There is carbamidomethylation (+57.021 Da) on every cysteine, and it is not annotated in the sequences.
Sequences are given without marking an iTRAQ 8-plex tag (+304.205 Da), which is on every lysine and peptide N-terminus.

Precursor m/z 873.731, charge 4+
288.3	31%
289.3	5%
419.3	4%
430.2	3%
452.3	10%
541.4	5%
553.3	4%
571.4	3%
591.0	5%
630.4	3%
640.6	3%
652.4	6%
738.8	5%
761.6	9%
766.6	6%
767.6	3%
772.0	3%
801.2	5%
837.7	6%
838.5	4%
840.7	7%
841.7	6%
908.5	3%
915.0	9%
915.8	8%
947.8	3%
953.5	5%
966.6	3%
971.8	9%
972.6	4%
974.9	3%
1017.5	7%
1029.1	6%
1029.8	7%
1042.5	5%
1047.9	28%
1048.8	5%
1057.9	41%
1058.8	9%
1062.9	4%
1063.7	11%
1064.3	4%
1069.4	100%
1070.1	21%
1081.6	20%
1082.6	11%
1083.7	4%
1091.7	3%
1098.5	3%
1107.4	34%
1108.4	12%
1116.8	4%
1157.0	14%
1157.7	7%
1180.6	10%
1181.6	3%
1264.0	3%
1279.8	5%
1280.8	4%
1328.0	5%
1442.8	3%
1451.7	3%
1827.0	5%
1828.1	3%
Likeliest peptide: M[Oxidation]SINAEDVVVGDLVEVKGGDRIPADLR
Conf.: 99%
Modifications: oxidation on M1; Calculated mass: 3490.8915 Da; Explained intensity: 60%; Source protein: Sodium/potassium-transporting ATPase subunit alpha-1 (Atp1a1, P06685); Measured neutral mass: 3490.895 Da
Fragment ions: 1069.4 = b25^3 or y10; 1057.9 = y17^2; 1107.4 = y18^2; 288.3 = y2; 1081.6 = b7; 1157.0 = y19^2; 1082.6 = b7+i; 1180.6 = b8; 452.3 = b1; 971.8 = y15^2; 915.0 = y14^2; 840.7 = y7; 766.6 = b4; 1029.1 = y16^2; 652.4 = b3; 1279.8 = b9; 801.2 = y12^2; 1280.8 = b9+i; 553.3 = y5-H2O; 966.6 = b6; 1181.6 = b8+i; 1264.0 = y21^2; 571.4 = y5; 947.8 = y24^3; 767.6 = b4+i

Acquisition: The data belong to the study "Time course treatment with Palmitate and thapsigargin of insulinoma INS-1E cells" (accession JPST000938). Taxon: Rattus rattus. Experimental condition: material: INS-1E insulinoma cells; strain: INS-1E. Protein cleavage by trypsin. Instrument used: LTQ Orbitrap Velos. Fragmentation used: CID. Low-resolution MS/MS; allow 0.5 m/z on fragment masses.